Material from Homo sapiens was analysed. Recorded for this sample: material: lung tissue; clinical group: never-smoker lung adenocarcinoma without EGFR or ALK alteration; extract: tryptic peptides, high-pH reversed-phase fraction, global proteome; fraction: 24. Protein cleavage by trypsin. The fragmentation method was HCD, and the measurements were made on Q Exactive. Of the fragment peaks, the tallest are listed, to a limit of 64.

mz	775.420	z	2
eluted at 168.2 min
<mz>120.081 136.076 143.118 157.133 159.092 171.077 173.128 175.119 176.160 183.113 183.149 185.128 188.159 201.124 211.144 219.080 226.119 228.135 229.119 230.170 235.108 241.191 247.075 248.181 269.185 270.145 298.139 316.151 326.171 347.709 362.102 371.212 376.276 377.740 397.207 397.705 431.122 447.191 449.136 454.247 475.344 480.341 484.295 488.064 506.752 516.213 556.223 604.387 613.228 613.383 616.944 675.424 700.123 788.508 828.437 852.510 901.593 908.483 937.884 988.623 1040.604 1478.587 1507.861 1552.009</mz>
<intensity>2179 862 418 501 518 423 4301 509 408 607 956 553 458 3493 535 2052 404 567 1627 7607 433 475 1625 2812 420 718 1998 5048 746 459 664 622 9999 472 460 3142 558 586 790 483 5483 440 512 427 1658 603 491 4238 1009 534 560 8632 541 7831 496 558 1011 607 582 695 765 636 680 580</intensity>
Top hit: SLDMDSIIAEVK(+229.16) (0.99)
Chemical formula: C64[13C]4H117N14[15N]O23S; Calculated mass: 1548.8272 Da; Matched intensity: 69%; Backbone bonds with an ion: 10 of 11; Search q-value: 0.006; Protein match: Keratin, type II cytoskeletal 8 (KRT8, P05787); Taxon: Homo sapiens; Measured neutral mass: 1548.825 Da; Order not shown by the fragments: S1-L2
Ions assigned:
376.276  y1 +K(+229.16)
475.344  y2 +V
604.387  y3 +E
675.424  y4 +A
788.508  y5 +I
901.593  y6 +I
988.623  y7 +S
201.124  b2 +SL
316.151  b3 +D
447.191  b4 +M
183.113  b2-H2O
298.139  b3-H2O
173.128  a2
157.133  int(IA-CO)
185.128  int(IA)
219.080  int(DM-CO)
229.119  int(LD)
247.075  int(DM)
362.102  int(DMD)
449.136  int(DMDS)
230.170  cleaved tag